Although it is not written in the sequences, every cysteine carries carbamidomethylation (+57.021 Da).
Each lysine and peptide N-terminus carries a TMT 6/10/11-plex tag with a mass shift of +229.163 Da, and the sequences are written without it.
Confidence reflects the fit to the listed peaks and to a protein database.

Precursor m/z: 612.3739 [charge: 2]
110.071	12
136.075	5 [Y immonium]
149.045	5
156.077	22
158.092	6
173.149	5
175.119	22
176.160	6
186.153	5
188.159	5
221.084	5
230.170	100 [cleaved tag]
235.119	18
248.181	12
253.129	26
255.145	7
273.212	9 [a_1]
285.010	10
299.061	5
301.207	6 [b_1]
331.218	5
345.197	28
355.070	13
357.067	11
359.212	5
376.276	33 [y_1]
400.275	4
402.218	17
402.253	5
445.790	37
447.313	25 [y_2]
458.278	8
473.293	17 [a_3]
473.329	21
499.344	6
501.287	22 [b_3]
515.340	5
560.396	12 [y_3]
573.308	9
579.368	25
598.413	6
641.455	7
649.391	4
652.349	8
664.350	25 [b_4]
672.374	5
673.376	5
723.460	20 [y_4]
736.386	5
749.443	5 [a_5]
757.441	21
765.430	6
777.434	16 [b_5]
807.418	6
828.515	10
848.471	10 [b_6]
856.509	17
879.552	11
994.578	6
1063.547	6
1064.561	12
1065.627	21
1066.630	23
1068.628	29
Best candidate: AAEYIAK
Confidence: 90%
Calculated mass: 1222.7327 Da | Intensity explained: 35% | Cleavages seen: 5 of 6 | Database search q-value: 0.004

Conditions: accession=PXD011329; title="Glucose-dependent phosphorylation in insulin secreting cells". Organism of origin: Rattus norvegicus. The study asks how glucose stimulation changes protein phosphorylation and kinase activity over time in insulin-secreting rat beta-cells. INS-1E cells were exposed to high glucose (16.7 mM) or kept at low glucose (2.5 mM) for 5, 30 and 60 min. Samples were TMT10plex-multiplexed, so each run holds several conditions, and both phospho-enriched and non-enriched fractions were analysed. Sample details: strain: INS-1E; material: cell lysate; medium: Krebs-Ringer bicarbonate HEPES buffer; multiplexed conditions: high glucose 16.7 mM and low glucose 2.5 mM at 5, 30 and 60 min. Enzyme: trypsin. Mass spectrometer: LTQ Orbitrap Elite.